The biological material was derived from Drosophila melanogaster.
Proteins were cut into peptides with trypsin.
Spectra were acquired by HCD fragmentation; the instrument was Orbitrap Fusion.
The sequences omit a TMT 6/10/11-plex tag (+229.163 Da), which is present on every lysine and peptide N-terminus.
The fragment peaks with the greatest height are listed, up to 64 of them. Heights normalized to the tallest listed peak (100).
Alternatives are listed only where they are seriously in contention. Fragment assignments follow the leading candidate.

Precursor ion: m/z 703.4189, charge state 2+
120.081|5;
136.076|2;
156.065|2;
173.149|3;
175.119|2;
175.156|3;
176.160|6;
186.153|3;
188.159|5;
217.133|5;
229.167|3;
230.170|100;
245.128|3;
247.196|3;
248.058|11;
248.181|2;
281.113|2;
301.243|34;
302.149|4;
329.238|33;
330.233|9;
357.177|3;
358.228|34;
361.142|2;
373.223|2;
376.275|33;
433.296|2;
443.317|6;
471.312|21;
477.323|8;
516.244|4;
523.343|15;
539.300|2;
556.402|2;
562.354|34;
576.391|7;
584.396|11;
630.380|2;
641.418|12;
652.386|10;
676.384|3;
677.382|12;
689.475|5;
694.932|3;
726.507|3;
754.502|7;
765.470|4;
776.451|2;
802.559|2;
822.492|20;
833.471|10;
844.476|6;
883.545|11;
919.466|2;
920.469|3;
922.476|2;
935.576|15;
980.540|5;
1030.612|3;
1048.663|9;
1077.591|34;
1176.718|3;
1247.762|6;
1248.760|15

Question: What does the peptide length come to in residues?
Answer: Its length is 8 residues.

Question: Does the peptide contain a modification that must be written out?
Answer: Negative.

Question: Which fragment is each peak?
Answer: Imm-F 120.081 | intact tag 230.170 | a1+ 301.243 | internal PFG 302.149 | b1+ 329.238 | y1+ 376.275 | internal PFGVD 516.244 | y7++ 539.300 | y2+ 562.354 | b4+ 630.380 | y3+ 677.382 | y4+ 776.451 | y5+ 833.471 | b6+ 844.476 | y6+ 980.540 | y7+ 1077.591

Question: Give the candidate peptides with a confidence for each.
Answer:
* VPFGVDWK	secure
Apparently also in the isolation window: QILGLEFK/2 at m/z 703.45, with b2+ 471.312 | y2+ 523.343 | b3+ 584.396 | b4+ 641.418 | y3+ 652.386 | b5+ 754.502 | y4+ 765.470 | y5+ 822.492 | b6+ 883.545 | y6+ 935.576 | b7+ 1030.612 | y7+ 1048.663